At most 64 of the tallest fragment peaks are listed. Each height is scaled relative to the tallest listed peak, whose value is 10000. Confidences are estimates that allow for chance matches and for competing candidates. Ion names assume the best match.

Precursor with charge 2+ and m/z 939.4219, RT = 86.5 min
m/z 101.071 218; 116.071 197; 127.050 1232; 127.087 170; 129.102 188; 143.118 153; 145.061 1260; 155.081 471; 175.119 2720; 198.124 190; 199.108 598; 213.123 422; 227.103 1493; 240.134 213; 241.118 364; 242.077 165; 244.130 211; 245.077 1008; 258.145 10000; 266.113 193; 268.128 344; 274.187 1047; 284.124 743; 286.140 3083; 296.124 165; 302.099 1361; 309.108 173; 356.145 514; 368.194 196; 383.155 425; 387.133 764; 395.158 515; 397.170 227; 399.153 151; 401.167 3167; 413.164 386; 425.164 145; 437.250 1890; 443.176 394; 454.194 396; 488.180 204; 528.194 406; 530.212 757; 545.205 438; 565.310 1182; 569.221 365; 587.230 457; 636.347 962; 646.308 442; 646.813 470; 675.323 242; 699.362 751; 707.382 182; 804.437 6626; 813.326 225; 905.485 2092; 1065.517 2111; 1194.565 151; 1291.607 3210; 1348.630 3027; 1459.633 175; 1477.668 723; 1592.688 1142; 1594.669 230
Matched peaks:
y1 +R 175.119
y2 +V 274.187
y3 +Y 437.250
y4 +Q 565.310
y5 +A 636.347
y6 +A 707.382
y7 +P 804.437
y8 +T 905.485
y9 +C(cam) 1065.517
y10 +E 1194.565
y11 +P 1291.607
y11(2+) 646.308
y12 +G 1348.630
y13 +E 1477.668
y14 +D 1592.688
b2 +(cam)-DL 286.140
b3 +D 401.167
b4 +E 530.212
b5 +G 587.230
b7 +PE 813.326
b2-H2O 268.128
b3-H2O 383.155
b5-H2O 569.221
a1 145.061
a2 258.145
int. GP-CO 127.087
int. GP 155.081
int. TP 199.108
int. PE 227.103
int. PAA 240.134
int. DE 245.077
int. EGP-H2O 266.113
int. EGP 284.124
int. DEG 302.099
int. PAAQ 368.194
int. PEC(cam) 387.133
int. DEGP 399.153
int. EGPE 413.164
int. PEC(cam)T 488.180
immonium Q 101.071
y11(2+) M+1 646.813
Putative peptide: (cam)-DLDEGPEC(cam)TPAAQYVR
Conf.: tentative
Also possible: D(cam)LDEGPEC(cam)TPAAQYVR - speculative
The doubt is over which residue is modified.

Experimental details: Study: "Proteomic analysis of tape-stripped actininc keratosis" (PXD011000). The specimen is from Homo sapiens. Experimental condition: material: skin stratum corneum (tape strip); clinical group: normal skin. Protein digestion was performed with trypsin. Which instrument and fragmentation? Q Exactive and HCD.